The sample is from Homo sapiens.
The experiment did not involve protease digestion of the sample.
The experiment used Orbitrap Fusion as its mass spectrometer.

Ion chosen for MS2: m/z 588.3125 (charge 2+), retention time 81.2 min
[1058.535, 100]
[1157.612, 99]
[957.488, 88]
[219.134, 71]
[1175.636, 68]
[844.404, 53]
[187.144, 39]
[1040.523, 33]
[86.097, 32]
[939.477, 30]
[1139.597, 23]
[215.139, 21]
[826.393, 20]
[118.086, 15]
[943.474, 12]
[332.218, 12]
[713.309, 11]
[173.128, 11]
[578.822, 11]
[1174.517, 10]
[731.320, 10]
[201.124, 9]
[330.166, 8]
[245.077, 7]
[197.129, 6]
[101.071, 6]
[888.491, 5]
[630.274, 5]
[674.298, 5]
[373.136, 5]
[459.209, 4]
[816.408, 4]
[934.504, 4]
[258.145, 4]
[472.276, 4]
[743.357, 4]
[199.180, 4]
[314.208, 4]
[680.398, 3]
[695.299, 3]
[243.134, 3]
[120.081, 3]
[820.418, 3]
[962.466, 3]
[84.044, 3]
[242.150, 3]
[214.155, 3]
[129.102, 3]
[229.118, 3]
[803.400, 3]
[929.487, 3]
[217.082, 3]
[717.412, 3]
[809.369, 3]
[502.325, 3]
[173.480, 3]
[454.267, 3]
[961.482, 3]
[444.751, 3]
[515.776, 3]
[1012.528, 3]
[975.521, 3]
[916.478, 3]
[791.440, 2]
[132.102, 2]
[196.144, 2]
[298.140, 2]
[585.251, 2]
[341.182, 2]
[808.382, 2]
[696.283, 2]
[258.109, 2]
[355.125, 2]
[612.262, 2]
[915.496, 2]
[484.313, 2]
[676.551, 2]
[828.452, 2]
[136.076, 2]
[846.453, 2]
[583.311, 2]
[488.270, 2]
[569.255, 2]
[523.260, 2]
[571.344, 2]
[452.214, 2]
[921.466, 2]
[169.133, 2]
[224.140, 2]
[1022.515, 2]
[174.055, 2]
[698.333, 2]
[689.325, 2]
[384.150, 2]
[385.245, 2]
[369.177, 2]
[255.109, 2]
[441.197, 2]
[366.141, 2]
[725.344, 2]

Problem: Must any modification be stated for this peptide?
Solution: No, nothing to report.

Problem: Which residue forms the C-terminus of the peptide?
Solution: Valine, written V.

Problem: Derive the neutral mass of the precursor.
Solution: In daltons, 1174.610, from (m/z − 1.00728) × 2.

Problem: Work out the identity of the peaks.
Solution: {"118.086": "y1 +V", "219.134": "y2 +T", "332.218": "y3 +L", "502.325": "y5 +GL", "717.412": "y7 +QS", "846.453": "y8 +E", "961.482": "y9 +D", "215.139": "b2 +TL", "330.166": "b3 +D", "459.209": "b4 +E", "674.298": "b6 +QS", "731.320": "b7 +G", "844.404": "b8 +L", "957.488": "b9 +L", "1058.535": "b10 +T", "201.124": "y2-H2O", "314.208": "y3-H2O", "484.313": "y5-H2O", "571.344": "y6-H2O", "828.452": "y8-H2O", "943.474": "y9-H2O", "197.129": "b2-H2O", "441.197": "b4-H2O", "569.255": "b5-H2O", "713.309": "b7-H2O", "826.393": "b8-H2O", "939.477": "b9-H2O", "1040.523": "b10-H2O", "187.144": "a2", "816.408": "a8", "929.487": "a9", "217.082": "internal-DE-CO", "229.118": "internal-LD", "245.077": "internal-DE", "258.109": "internal-EQ", "258.145": "internal-SGL", "355.125": "internal-DEQ-H2O", "373.136": "internal-DEQ", "385.245": "internal-GLLT", "84.044": "imm E-H2O", "86.097": "imm L/I", "101.071": "imm Q"}

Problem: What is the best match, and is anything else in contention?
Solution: TLDEQSGLLTV (prob. 0.99)

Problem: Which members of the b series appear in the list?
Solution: b2, b3, b4, b6, b7, b8, b9 and b10.

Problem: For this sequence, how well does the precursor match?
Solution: The theoretical value, m/z 588.3113, yields a relative error of +2.0 ppm.

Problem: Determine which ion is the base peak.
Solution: What appears at m/z 1058.535 is b10, namely the first 10 residues (TLDEQSGLLT), charge 1+.

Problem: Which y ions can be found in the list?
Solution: y1, y2, y3, y5, y7, y8 and y9.